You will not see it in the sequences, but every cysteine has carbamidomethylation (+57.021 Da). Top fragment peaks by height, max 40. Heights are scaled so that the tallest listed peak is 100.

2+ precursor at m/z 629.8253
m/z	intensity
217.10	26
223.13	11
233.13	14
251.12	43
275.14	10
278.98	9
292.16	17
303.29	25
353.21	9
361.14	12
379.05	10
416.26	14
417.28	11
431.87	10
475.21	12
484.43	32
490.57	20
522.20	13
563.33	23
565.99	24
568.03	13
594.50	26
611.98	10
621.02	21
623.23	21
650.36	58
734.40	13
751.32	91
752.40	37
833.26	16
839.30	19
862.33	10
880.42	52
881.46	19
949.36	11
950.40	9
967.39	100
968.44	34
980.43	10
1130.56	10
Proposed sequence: AGYSETSFIRK
Certainty: confident, 99%
PTMs: none | Molecular formula: C56H87N15O18 | Calculated monoisotopic mass: 1257.6354 Da | Mass error: +0.6 ppm | Matched intensity: 68% | Bond coverage: 9 of 10 | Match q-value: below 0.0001 | Observed mass: 1257.636 Da
Fragment matches: b3 292.16 | y2 303.29 | b4-18 361.14 | b4 379.05 | y3 416.26 | y7-18(2+) 431.87 | y8(2+) 484.43 | y4 563.33 | y9(2+) 565.99 | y10(2+) 594.50 | precursor-18(2+) 621.02 | y5 650.36 | y6-17 734.40 | y6 751.32 | y6 isotope 752.40 | y7 880.42 | y7 isotope 881.46 | y8 967.39 | y8 isotope 968.44 | y9 1130.56

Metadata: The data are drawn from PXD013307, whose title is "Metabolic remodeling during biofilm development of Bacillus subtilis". The sample derives from Bacillus subtilis subsp. subtilis NCIB 3610 = ATCC 6051 = DSM 10. Sample details: strain: NCIB 3610; material: pellicle biofilm cells; time: 32 h. The proteins had been digested by trypsin. Note that fragmentation was by HCD. Fragment m/z values are accurate only to about 0.5.